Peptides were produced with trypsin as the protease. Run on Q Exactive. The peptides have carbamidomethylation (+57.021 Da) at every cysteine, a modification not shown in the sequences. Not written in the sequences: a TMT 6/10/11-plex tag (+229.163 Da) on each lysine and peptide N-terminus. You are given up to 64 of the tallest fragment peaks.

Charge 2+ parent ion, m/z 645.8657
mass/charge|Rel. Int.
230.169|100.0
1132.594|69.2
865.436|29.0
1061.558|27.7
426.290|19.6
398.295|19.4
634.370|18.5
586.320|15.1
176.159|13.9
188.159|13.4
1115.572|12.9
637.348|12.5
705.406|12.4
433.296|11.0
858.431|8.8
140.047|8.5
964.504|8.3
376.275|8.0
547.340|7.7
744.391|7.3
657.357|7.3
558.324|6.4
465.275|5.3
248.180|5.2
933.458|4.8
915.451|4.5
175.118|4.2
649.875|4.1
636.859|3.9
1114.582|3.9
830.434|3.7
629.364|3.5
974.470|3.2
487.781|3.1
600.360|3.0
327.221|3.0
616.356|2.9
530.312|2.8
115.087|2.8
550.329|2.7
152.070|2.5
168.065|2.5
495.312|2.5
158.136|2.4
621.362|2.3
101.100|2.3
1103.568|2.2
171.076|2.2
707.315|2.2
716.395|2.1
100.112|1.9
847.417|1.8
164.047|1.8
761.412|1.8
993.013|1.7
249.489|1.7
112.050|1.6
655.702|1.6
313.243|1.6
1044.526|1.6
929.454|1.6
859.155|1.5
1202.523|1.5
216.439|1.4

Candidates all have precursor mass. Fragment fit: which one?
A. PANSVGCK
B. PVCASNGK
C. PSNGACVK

PVCASNGK, choice B. Counting the matched b and y ions gives 4 for A, 14 for B and 4 for C.

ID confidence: high
Matched peaks: [(230.17, "tag ion"), (327.22, "b1"), (376.28, "y1"), (398.30, "a2"), (426.29, "b2"), (433.30, "y2"), (530.31, "y3-NH3"), (547.34, "y3"), (558.32, "a3"), (586.32, "b3"), (616.36, "y4-H2O"), (629.36, "a4"), (634.37, "y4"), (636.86, "parent-H2O 2+"), (637.35, "parent-NH3 2+"), (657.36, "b4"), (705.41, "y5"), (716.40, "a5"), (744.39, "b5"), (830.43, "a6"), (858.43, "b6"), (865.44, "y6"), (915.45, "b7"), (964.50, "y7")]